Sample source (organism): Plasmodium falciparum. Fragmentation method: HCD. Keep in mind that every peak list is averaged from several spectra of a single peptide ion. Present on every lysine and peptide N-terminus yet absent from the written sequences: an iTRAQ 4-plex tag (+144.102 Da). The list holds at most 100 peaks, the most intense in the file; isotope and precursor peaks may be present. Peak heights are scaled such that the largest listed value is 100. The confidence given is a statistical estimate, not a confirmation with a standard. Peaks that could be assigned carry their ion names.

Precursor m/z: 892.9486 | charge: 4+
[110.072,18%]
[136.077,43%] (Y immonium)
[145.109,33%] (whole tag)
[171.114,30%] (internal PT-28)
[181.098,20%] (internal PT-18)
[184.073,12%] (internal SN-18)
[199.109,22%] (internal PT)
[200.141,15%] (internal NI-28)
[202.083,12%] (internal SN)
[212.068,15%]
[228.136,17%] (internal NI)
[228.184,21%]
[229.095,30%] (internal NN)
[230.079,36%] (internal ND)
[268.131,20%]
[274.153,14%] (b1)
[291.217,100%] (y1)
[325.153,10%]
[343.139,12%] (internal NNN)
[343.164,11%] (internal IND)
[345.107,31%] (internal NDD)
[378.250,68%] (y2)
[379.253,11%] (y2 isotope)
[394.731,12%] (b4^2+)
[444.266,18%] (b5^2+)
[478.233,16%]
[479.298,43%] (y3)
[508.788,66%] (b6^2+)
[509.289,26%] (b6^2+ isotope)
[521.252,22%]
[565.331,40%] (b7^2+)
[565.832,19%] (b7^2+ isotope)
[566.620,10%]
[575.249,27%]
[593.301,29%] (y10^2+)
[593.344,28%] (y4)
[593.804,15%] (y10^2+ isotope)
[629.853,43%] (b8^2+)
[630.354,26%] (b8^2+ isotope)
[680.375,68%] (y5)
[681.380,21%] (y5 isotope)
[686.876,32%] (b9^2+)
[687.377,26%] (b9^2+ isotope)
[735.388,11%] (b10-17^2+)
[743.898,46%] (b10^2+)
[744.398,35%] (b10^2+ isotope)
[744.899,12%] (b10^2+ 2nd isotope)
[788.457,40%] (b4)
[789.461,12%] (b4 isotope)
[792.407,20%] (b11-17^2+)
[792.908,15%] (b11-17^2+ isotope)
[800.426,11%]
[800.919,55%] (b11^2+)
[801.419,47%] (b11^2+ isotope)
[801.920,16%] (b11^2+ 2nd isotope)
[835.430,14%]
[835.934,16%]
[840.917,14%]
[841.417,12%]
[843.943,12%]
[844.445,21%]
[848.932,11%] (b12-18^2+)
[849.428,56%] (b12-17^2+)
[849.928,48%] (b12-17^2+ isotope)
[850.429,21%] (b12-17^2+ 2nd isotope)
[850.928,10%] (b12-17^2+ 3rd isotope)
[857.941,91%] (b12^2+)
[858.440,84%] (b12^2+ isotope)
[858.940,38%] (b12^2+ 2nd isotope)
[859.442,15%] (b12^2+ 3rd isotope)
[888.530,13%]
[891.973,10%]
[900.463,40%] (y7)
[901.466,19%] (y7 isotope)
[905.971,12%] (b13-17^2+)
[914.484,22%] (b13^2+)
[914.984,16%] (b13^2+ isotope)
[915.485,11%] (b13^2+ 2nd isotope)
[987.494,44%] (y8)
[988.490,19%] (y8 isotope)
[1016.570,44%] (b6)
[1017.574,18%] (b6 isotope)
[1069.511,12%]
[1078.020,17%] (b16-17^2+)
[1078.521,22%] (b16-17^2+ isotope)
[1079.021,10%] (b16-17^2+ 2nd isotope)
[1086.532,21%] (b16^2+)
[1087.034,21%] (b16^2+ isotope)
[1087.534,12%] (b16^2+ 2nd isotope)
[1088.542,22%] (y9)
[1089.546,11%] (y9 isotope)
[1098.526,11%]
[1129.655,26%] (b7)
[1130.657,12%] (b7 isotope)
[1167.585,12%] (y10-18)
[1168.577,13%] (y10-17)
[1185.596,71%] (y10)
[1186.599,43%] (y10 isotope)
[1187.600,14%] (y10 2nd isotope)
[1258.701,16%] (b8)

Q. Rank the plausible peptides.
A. EQNKVEIENNNNINDDVLPTSGYSNTSK, very high, 99%

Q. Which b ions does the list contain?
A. b1, b4, b5, b6, b7, b8, b9, b10, b11, b12, b13 and b16.

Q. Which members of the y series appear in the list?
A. y1, y2, y3, y4, y5, y7, y8, y9 and y10.